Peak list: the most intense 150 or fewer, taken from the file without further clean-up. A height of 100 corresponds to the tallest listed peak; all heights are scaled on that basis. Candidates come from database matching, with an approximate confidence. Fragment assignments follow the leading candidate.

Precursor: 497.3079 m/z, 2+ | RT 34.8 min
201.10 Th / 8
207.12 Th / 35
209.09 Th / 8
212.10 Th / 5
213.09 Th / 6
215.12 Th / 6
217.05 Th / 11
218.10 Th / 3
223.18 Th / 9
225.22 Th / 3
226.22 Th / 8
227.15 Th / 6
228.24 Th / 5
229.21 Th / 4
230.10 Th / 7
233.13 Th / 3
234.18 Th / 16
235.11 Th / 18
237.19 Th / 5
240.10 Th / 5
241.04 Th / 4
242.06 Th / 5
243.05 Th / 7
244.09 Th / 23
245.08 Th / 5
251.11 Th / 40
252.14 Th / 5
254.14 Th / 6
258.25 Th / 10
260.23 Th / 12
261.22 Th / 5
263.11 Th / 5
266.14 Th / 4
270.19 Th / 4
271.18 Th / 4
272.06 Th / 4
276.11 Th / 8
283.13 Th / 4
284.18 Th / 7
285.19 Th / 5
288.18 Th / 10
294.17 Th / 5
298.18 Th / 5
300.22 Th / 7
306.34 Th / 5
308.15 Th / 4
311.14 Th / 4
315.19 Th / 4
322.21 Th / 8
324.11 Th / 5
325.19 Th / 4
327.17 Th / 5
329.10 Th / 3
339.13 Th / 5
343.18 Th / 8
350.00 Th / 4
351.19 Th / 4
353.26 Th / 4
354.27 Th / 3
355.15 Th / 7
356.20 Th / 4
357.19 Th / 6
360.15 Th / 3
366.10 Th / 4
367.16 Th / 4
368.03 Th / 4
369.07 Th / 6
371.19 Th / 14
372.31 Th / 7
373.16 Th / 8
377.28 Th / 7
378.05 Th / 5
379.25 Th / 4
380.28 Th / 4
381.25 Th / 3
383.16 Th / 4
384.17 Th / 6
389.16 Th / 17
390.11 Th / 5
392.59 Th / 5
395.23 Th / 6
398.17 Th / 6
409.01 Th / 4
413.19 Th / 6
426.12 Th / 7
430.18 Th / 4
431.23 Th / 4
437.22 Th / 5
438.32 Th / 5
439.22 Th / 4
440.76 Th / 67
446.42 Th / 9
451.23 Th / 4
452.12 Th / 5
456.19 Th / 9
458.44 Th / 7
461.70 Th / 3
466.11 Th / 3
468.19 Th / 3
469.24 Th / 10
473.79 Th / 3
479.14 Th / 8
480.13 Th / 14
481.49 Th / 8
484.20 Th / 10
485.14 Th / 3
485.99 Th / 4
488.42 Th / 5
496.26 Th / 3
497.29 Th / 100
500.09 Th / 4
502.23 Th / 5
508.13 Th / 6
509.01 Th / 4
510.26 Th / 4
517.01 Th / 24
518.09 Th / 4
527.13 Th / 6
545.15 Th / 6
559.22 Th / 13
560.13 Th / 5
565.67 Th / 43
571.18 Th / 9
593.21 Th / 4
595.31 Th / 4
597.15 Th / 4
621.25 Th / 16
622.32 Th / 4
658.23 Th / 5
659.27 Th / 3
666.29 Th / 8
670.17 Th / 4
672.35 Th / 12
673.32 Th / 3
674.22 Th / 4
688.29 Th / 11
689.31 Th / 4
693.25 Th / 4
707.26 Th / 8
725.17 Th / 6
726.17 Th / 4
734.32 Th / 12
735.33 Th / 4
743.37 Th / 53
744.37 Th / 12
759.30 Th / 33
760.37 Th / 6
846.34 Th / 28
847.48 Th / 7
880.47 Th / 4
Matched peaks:
223.18,a2+
233.13,b2-H2O+
251.11,b2+
260.23,y2+
294.17,a3+
322.21,b3+
355.15,y3-H2O+
373.16,y3+
440.76,y8++
484.20,y4-H2O+
502.23,y4+
621.25,b6+
622.32,b6+ M+1
672.35,y6+
673.32,y6+ M+1
734.32,b7+
735.33,b7+ M+1
743.37,y7+
744.37,y7+ M+1
880.47,y8+
Match: IHAGIELLK - 0.99
Mods: none; Calculated mass: 992.6019 Da; Precursor error: -0.6 ppm; Intensity explained: 23%; Cleavages seen: 6 of 8; Source protein: Arginine biosynthesis bifunctional protein ArgJ (argJ, P36843); Position in protein: 133-141; Observed mass: 992.601 Da; Order not fixed by the main ion series: G4-I5, L8-K9

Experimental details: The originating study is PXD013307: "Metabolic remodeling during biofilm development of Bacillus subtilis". The sample was sourced from Bacillus subtilis subsp. subtilis NCIB 3610 = ATCC 6051 = DSM 10. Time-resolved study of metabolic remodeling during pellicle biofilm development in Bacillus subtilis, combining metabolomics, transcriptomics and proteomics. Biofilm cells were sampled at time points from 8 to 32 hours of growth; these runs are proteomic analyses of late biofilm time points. Proteins were cut into peptides with trypsin. The method of fragmentation was HCD. Fragment m/z values are accurate only to about 0.5.